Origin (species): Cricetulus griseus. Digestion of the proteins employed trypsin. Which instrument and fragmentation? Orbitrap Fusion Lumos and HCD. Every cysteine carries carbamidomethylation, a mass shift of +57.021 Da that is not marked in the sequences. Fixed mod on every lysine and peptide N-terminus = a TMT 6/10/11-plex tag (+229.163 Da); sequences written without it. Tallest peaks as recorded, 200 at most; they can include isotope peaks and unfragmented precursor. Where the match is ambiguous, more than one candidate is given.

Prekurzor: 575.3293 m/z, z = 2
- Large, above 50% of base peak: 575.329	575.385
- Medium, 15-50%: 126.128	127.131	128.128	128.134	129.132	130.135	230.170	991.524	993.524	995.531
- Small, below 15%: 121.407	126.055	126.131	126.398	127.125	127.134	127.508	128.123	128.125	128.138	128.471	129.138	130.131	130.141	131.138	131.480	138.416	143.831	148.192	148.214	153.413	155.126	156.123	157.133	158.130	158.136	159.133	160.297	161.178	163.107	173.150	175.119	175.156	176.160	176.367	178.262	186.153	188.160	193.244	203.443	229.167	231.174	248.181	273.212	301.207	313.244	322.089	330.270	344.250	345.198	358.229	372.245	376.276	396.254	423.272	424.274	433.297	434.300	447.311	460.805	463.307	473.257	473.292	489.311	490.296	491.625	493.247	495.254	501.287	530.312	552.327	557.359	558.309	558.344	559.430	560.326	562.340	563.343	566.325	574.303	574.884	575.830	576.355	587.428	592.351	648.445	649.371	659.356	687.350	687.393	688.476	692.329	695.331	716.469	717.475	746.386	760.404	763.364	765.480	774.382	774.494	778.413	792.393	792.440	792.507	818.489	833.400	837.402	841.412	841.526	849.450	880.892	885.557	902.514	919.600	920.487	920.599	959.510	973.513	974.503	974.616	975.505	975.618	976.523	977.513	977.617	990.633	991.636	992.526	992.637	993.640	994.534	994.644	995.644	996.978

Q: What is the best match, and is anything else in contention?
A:
#1 AAEGESK [98%]

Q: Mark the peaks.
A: 376.276 y1 +K, 463.307 y2 +S, 592.351 y3 +E, 649.371 y4 +G, 778.413 y5 +E, 849.450 y6 +A, 301.207 b1 +A, 372.245 b2 +A, 501.287 b3 +E, 558.309 b4 +G, 687.350 b5 +E, 774.382 b6 +S, 760.404 y5-H2O, 273.212 a1, 344.250 a2, 473.292 a3, 530.312 a4, 659.356 a5, 746.386 a6, 566.325 precursor-H2O++, 575.329 precursor++, 230.170 intact tag, 126.128 reporter, 126.131 reporter, 127.125 reporter, 127.131 reporter, 127.134 reporter, 128.123 reporter, 128.125 reporter, 128.128 reporter, 128.134 reporter, 128.138 reporter, 129.132 reporter, 129.138 reporter, 130.131 reporter, 130.135 reporter, 130.141 reporter, 131.138 reporter, 231.174 intact tag iso1, 575.830 precursor++ iso1